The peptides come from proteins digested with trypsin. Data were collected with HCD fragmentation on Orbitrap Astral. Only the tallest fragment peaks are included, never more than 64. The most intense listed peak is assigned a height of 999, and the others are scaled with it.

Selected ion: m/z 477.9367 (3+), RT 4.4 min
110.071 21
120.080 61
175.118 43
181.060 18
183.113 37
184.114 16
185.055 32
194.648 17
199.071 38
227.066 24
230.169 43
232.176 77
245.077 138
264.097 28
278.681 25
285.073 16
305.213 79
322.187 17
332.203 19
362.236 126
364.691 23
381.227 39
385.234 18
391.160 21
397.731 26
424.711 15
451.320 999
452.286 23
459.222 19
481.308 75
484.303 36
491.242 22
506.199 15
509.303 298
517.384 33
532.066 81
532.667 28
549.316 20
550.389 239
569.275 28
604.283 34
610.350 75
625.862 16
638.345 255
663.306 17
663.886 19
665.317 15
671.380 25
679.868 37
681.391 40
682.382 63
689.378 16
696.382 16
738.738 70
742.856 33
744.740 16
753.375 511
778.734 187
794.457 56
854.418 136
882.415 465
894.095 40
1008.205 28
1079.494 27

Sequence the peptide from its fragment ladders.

With a charge of 3+, the precursor at m/z 477.9367 amounts to 1430.788 Da as a neutral molecule.

Starting from water plus a proton (19.018), the y series reads from the C-terminus:
y1 451.320: +432.302 = K(+304.21)
y2 550.389: +99.069 = V
y4 794.457: +244.068 = a gap (could be D + E, in either order)
The whole peptide (MH+) lies 637.34 above the last y ion, matching a gap (could be F + W, or M(+15.99) + W, after taking off the terminal +304.21, in either order)

For the b series, read from the N-terminus and start from a proton (1.007):
b1 362.236: +361.229 = G with the terminal +304.21
b2 509.303: +147.067 = F
b3 638.345: +129.042 = E
b4 753.375: +115.030 = D
b5 882.415: +129.040 = E
From the end of the b ladder to the whole peptide (MH+, less water): 531.37 = a gap (could be K(+304.21) + V, in either order)

The peptide that matches is (+304.21)-GFEDEVK(+304.21), with a calculated mass of 1430.790 Da.

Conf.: 0.98
Peak identities: 120.080 imm F; 227.066 int(ED-H2O); 245.077 int(ED); 305.213 whole tag; 362.236 b1; 397.731 y4²⁺; 451.320 y1; 481.308 a2; 509.303 b2; 550.389 y2; 610.350 a3; 638.345 b3; 753.375 b4; 794.457 y4; 854.418 a5; 882.415 b5